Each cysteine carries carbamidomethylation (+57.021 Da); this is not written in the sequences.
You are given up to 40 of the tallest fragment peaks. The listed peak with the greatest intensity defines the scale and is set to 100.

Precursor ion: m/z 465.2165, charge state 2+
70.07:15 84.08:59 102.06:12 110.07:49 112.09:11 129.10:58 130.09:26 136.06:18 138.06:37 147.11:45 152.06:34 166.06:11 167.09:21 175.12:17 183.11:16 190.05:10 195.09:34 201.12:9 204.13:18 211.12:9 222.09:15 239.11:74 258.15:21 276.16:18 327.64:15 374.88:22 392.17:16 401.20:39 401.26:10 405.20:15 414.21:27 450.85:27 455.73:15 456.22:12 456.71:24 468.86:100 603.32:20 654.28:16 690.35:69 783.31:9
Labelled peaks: y_1+ = 147.11, y_2+ = 276.16, b_5+ = 654.28, b_5++ = 327.64, b_6++ = 392.17, y_1-H2O+ = 129.10, y_1-NH3+ = 130.09, y_2-H2O+ = 258.15, p-NH3++ = 456.71, imm(K-NH3) = 84.08, imm(E) = 102.06, imm(H) = 110.07, imm(R-NH3) = 112.09
Sequence: HRDMNEK, 85%
Modified residues: none
Chemical formula: C36H60N14O13S
Theoretical neutral mass: 928.4185 Da
Precursor mass error: -0.1 ppm
Intensity explained: 34%
Bonds covered: 2 of 6
From protein: RNA polymerase II-associated factor 1 homolog (PAF1, Q8N7H5)
Location: 353-359
Organism: Homo sapiens

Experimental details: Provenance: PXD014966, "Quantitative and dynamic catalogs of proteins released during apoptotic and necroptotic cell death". The sample originates from Homo sapiens. Proteolysis: trypsin. Fragmentation technique: HCD.